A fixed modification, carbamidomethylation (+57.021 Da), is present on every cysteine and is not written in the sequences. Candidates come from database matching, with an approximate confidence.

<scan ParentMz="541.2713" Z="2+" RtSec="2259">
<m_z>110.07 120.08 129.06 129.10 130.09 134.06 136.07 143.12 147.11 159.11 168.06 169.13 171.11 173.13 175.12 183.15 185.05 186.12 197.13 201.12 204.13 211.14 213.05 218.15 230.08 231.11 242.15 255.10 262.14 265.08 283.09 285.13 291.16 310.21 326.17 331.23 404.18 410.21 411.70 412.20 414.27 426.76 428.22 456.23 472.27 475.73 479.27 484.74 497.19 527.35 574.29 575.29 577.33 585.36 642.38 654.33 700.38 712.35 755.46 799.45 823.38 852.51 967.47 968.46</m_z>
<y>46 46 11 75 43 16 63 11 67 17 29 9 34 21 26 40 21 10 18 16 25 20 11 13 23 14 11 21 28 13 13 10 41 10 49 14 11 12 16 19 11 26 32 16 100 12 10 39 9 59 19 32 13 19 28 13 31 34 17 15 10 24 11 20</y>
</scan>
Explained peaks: [(147.11, "y1"), (204.13, "y2"), (291.16, "y3"), (428.22, "y4"), (575.29, "y5"), (712.35, "y6"), (456.23, "y8^2+"), (968.46, "y9"), (484.74, "y9^2+"), (171.11, "b2"), (242.15, "b3"), (654.33, "b6"), (129.10, "y1-H2O"), (130.09, "y1-NH3"), (186.12, "y2-H2O"), (410.21, "y4-H2O"), (823.38, "y7-NH3"), (411.70, "y7-H2O^2+"), (412.20, "y7-NH3^2+"), (475.73, "y9-H2O^2+"), (143.12, "a2"), (110.07, "Imm-H"), (120.08, "Imm-F")]
Peptide call: LGAQHFHSGK 90%
Mods: none; Chemical formula: C48H72N16O13; Intensity explained: 42%; Backbone bonds with an ion: 9 of 9; Organism: Homo sapiens

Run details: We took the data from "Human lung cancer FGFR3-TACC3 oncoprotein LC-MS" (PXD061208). Species sampled: Homo sapiens. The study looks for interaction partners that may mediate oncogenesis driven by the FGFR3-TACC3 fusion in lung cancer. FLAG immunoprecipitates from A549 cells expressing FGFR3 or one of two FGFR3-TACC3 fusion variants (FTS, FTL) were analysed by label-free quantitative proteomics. Proteolysis was carried out with trypsin. Run on Orbitrap Exploris 480, fragmented with HCD.